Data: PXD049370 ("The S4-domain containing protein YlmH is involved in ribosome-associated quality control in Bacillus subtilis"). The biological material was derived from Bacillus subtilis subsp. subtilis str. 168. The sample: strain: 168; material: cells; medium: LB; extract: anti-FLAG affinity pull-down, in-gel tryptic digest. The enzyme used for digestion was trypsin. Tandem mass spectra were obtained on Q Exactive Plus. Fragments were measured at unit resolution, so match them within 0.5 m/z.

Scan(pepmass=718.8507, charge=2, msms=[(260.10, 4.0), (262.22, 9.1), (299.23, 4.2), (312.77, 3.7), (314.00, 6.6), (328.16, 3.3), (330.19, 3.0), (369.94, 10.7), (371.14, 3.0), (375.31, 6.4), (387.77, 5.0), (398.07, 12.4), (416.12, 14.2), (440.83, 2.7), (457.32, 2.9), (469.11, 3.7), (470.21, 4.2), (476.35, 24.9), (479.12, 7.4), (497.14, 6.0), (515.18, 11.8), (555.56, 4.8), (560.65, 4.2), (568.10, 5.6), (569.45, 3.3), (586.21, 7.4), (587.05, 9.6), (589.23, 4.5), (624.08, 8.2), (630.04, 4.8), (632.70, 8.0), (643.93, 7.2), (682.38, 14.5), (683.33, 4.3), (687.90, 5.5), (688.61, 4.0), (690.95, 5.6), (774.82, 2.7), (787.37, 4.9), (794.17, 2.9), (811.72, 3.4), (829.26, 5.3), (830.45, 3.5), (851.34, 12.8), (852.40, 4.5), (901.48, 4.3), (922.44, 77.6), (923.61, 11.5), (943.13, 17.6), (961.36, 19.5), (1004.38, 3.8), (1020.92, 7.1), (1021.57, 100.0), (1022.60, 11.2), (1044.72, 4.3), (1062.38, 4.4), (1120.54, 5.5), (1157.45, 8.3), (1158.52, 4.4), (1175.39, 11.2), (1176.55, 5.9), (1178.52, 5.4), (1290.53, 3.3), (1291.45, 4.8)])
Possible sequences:
- DGSGVVAM[Oxidation]DITIDK (0.99)
Chemical formula: C59H101N15O24S; Error: +0.3 ppm; Intensity explained: 65%; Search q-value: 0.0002; From protein: Methyl-accepting chemotaxis protein McpB (mcpB, P39215); Position in protein: 175-188; Protein's organism: Bacillus subtilis; Stretches of unproven order: D1-G2, M8-I10
Matched peaks: 260.10 is b3 | 262.22 is y2 | 375.31 is y3 | 398.07 is b5-H2O | 416.12 is b5 | 476.35 is y4 | 497.14 is b6-H2O | 515.18 is b6 | 586.21 is b7 | 632.70 is y12++ | 851.34 is y7 | 852.40 is y7 M+1 | 922.44 is y8 | 923.61 is y8 M+1 | 961.36 is b10 | 1004.38 is y9-NH3 | 1021.57 is y9 | 1022.60 is y9 M+1 | 1062.38 is b11 | 1120.54 is y10 | 1157.45 is b12-H2O | 1158.52 is b12-H2O M+1 | 1175.39 is b12 | 1176.55 is b12 M+1 | 1290.53 is b13